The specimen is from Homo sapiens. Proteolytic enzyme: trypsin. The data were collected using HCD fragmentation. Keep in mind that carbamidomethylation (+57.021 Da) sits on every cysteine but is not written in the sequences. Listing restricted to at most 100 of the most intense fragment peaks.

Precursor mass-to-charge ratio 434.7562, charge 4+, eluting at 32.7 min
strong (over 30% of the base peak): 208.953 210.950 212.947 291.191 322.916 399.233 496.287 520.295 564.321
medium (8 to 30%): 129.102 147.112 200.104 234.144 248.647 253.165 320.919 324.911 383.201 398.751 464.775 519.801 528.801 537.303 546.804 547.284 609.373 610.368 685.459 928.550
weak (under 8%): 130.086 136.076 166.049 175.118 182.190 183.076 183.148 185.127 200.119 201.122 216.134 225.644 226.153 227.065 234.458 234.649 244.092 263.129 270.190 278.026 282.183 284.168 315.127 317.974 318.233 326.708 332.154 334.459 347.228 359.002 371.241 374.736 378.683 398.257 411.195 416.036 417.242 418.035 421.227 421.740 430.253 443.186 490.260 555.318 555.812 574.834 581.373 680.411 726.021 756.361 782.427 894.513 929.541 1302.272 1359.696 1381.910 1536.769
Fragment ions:
b4: 496.287
y10++: 564.321
b3: 399.233
y9-NH3++: 520.295
y6: 685.459
b4++: 248.647
b5: 609.373
y8: 928.550
y8++: 464.775
AQ internal: 200.104
y2: 234.144
y1-H2O: 129.102
y9++: 528.801
REP internal: 383.201
y1: 147.112
b2-NH3: 253.165
y9-H2O++: 519.801
y7-NH3++: 398.751
a5: 581.373
AQD internal: 315.127
b2: 270.190
y3: 347.228
y1-NH3: 130.086
QD internal: 244.092
y10-H2O++: 555.318
a3: 371.241
PK internal: 226.153
y10-NH3++: 555.812
y7-H2O++: 398.257
AQDQ internal: 443.186
b6: 680.411
LS internal: 201.122
b3++: 200.119
precursor-H2O++++: 430.253
y2-H2O: 216.134
IA internal: 185.127
Assignment: LREPIAQDQPKILSK (near certain, 99%)
Modifications: none
Molecular formula: C77H134N22O23
Monoisotopic mass: 1734.9992 Da
Intensity explained: 51%
Source protein: Protein FAM78A (FAM78A, Q5JUQ0)
Residues: 231-245
Taxon: Homo sapiens
Measured neutral mass: 1734.996 Da
Order taken from the database: L1-R2, D8-Q9, P10-I12